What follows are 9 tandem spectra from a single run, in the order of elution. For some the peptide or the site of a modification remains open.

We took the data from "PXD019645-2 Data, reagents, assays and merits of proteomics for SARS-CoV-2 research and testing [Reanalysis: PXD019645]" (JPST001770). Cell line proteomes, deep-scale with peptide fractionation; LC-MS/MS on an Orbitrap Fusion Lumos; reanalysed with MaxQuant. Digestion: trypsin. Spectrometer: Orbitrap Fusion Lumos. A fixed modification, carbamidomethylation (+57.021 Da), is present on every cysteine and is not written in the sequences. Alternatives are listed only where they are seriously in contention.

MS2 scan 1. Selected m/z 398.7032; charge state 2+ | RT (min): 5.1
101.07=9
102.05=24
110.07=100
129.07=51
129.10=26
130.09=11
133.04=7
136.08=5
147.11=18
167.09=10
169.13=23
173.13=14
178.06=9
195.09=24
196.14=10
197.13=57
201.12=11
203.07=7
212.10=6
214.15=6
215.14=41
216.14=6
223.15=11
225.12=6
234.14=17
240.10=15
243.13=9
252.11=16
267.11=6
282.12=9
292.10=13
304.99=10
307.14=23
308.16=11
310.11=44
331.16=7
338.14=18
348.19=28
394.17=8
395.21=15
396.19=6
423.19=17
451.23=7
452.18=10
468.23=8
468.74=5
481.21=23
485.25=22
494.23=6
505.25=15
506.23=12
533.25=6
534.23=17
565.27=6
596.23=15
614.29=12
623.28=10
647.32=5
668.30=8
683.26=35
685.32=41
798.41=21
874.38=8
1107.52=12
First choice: not identified

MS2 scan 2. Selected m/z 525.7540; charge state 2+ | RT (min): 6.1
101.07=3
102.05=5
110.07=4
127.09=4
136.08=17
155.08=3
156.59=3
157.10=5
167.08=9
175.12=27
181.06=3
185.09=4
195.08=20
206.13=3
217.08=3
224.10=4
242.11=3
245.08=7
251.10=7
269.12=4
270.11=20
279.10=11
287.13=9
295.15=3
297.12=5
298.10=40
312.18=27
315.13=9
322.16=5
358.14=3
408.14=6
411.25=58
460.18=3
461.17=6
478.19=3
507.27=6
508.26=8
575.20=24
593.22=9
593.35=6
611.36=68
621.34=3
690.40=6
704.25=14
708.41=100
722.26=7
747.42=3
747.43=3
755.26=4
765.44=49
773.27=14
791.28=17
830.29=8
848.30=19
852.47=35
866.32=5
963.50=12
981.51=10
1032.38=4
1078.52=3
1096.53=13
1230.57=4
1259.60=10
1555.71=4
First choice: no confident match

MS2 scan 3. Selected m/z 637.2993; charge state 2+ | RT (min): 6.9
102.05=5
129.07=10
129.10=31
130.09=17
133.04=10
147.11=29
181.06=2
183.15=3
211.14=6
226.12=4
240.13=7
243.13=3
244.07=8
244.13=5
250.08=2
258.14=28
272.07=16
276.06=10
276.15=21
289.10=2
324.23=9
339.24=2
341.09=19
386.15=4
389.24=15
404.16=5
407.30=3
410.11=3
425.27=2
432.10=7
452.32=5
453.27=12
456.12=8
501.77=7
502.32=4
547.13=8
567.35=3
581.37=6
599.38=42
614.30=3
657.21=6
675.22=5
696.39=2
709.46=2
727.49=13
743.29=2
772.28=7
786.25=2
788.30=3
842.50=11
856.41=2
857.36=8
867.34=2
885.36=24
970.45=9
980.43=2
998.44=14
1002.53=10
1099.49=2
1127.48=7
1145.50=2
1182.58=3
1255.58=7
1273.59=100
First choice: no peptide assigned

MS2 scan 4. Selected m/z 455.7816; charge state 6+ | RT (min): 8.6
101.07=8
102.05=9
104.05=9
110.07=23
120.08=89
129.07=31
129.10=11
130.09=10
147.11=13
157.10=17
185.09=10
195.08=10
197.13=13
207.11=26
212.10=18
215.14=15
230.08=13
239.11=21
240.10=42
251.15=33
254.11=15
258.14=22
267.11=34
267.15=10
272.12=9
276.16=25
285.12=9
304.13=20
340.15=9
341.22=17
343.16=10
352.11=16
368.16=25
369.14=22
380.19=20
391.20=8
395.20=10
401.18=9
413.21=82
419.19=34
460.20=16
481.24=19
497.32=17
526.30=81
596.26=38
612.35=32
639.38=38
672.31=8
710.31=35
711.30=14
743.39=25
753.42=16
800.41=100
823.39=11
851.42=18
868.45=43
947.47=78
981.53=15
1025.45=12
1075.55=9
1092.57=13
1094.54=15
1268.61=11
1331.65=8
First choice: no confident match

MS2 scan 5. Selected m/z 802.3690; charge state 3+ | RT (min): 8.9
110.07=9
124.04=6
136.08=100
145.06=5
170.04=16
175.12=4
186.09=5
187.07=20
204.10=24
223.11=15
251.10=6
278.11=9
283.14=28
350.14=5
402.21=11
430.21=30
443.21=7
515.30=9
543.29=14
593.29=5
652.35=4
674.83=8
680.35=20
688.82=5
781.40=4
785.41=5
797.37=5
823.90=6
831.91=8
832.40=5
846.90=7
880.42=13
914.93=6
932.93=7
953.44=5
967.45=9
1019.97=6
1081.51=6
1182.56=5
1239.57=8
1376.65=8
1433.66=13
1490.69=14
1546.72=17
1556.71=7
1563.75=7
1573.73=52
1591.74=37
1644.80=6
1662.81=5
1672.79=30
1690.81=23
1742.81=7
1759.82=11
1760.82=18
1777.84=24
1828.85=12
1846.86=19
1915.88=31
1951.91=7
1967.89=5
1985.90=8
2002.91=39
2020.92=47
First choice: none found

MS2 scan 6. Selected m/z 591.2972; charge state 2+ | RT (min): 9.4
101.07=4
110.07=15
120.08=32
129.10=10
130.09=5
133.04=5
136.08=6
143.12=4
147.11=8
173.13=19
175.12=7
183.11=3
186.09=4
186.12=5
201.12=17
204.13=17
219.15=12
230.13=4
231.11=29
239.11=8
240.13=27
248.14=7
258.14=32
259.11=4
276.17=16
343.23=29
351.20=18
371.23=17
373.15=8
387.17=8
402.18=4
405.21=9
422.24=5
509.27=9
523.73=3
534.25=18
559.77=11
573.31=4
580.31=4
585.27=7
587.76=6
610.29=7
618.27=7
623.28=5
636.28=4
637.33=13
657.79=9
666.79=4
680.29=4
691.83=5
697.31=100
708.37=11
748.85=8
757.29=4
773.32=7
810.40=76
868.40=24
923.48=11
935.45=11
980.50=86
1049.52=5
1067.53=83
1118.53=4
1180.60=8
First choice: not identified

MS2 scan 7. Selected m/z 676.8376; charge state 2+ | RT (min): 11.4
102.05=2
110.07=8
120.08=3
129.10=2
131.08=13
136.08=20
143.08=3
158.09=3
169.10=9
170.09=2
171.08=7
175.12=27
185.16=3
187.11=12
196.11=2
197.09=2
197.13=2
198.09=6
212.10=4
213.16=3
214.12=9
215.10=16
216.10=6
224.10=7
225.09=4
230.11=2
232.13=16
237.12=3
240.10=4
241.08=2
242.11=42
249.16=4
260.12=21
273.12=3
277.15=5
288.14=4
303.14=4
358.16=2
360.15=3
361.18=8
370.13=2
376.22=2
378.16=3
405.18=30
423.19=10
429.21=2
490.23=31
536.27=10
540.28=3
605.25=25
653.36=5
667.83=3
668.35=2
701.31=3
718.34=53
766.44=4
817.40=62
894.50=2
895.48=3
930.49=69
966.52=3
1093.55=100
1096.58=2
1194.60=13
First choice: not identified

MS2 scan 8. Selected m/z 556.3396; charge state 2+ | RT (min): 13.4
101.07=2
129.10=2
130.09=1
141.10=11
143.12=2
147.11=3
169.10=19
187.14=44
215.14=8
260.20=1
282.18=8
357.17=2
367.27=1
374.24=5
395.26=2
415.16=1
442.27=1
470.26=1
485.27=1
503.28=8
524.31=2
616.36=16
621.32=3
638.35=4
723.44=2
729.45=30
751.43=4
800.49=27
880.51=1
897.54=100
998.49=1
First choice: not identified

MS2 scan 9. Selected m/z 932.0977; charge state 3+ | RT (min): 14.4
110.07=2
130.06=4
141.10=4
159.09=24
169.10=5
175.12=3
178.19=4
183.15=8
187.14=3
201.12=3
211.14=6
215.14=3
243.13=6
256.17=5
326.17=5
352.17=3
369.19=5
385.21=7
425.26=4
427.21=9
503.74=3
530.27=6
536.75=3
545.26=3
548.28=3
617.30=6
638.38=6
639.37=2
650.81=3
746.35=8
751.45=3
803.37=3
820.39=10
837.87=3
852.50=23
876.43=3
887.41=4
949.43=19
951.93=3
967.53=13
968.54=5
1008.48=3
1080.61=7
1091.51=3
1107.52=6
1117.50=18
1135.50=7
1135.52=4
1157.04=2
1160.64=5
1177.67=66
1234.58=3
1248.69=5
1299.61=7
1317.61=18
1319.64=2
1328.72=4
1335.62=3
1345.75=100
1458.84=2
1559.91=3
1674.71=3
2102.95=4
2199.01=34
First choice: not identified